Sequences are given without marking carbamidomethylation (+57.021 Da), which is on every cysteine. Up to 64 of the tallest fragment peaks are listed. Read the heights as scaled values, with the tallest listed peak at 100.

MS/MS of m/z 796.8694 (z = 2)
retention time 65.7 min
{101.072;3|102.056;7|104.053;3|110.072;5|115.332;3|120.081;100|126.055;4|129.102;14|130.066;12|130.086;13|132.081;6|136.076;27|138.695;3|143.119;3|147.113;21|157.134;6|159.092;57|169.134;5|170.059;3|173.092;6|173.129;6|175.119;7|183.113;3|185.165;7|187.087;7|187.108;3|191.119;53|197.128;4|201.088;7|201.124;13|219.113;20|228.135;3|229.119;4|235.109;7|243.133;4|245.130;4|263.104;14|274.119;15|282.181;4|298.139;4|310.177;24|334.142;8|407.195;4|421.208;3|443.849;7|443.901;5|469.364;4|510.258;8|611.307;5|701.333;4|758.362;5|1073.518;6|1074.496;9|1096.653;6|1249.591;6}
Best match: AFDWDTVFTAEYK
Confidence in the match: near certain
Not ruled out: nothing close
PTMs: none | Chemical formula: C76H101N15O23 | Precursor mass error: +3.0 ppm | Matched intensity: 71% | Backbone bonds with an ion: 7 of 12 | Protein: Major surface protein (HMPREF9195_00983, A0AA87NTL4) | Protein positions: 332-344 | Neutral mass: 1591.724 Da
Assigned peaks: 102.056 immonium E; 120.081 immonium F; 129.102 y1-H2O; 130.086 y1-NH3; 136.076 immonium Y; 147.113 y1; 159.092 immonium W; 173.092 int. TA; 173.129 int. TV-CO; 183.113 int. TV-H2O; 191.119 a2; 201.088 int. AE; 201.124 int. TV; 219.113 b2; 235.109 int. FD-CO; 263.104 int. FD; 310.177 y2; 334.142 b3; 421.208 y3-H2O; 510.258 y4; 611.307 y5; 1073.518 y9

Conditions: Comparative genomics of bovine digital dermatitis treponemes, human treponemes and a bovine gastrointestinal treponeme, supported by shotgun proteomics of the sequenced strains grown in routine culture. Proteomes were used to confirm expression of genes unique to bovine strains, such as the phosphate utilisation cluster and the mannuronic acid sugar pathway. Recorded for this sample: material: cell pellet. Proteolysis was carried out with trypsin. Recorded on Q Exactive.